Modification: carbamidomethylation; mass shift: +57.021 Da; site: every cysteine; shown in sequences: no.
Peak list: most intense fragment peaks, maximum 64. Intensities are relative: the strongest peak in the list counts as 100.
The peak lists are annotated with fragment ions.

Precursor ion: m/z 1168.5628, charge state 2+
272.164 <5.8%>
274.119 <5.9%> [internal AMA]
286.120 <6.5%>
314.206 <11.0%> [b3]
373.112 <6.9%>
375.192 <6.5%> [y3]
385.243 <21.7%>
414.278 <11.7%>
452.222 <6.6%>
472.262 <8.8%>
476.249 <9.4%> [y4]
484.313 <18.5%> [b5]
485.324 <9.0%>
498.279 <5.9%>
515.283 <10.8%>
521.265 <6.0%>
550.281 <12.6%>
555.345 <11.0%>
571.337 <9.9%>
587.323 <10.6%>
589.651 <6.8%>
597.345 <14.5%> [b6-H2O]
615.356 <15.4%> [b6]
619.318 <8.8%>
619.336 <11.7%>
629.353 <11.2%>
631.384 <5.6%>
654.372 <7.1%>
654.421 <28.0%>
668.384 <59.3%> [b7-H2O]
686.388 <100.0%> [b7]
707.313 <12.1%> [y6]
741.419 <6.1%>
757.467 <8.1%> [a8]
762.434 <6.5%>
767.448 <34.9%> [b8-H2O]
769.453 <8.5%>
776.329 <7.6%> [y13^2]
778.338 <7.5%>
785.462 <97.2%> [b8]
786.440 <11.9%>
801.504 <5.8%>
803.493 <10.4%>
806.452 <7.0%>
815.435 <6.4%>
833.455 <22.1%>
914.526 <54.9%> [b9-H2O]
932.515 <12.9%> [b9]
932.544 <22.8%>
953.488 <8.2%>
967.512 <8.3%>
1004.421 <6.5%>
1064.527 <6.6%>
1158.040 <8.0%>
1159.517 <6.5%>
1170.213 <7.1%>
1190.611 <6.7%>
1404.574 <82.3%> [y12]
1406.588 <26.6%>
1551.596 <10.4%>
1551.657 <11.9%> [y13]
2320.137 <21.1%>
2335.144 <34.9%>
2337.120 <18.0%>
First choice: TIVVAMAVFPDCPDLACTEAR (prob. 90%)
PTMs: only the fixed ones
Formula: C100H162N26O32S3
Calculated monoisotopic mass: 2335.1011 Da
Precursor mass error: +4.3 ppm
Cleavages seen: 9 of 20
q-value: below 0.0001
Neutral mass: 2335.111 Da
Order not shown by the fragments: T1-V3, V4-A5, P10-L15, A16-C17, E19-R21

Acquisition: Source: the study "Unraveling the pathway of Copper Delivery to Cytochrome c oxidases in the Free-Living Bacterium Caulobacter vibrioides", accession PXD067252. Species: Caulobacter vibrioides NA1000. Sample details: strain: NA1000; material: whole cells. Proteins were proteolysed with trypsin. The instrument was timsTOF Pro.